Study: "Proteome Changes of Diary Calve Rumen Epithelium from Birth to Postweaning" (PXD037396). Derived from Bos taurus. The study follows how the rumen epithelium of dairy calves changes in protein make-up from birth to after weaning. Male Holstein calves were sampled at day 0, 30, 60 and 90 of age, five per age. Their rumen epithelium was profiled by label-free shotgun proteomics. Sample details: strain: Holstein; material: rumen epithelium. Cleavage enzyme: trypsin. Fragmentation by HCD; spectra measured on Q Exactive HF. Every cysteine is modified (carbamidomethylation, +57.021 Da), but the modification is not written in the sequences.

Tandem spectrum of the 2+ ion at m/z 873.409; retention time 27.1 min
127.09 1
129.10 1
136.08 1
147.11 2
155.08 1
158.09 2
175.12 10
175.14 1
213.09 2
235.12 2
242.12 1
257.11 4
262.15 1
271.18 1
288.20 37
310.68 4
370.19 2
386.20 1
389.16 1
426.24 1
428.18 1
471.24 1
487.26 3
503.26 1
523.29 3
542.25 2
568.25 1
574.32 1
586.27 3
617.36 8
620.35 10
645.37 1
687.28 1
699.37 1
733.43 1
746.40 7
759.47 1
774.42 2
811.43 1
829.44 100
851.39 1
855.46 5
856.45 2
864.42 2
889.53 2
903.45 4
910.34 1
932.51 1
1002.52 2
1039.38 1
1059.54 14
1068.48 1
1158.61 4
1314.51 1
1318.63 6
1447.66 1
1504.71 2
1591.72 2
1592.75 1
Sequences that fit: {"GPSGECVGVEEQASALR": "firm, 99%"}
Modifications: only the fixed ones
Chemical formula: C70H116N22O28S
Share of listed intensity explained: 34%
From protein: Protein 4.1 (EPB41, A0A3Q1LTG0)
Location: 771-787
Species: Bos taurus
Precursor neutral mass: 1744.803 Da
Order not shown by the fragments: G1-P2, Q12-A15
Fragment annotation:
* 127.09 = a2+
* 155.08 = b2+
* 158.09 = y1-NH3+
* 175.12 = y1+
* 242.12 = b3+
* 271.18 = y2-NH3+
* 288.20 = y2+
* 428.18 = b5+
* 645.37 = y6+
* 687.28 = b7+
* 774.42 = y7+
* 864.42 = precursor-H2O++
* 903.45 = y8+
* 1002.52 = y9+
* 1059.54 = y10+
* 1158.61 = y11+
* 1318.63 = y12+
* 1447.66 = y13+
* 1504.71 = y14+
* 1591.72 = y15+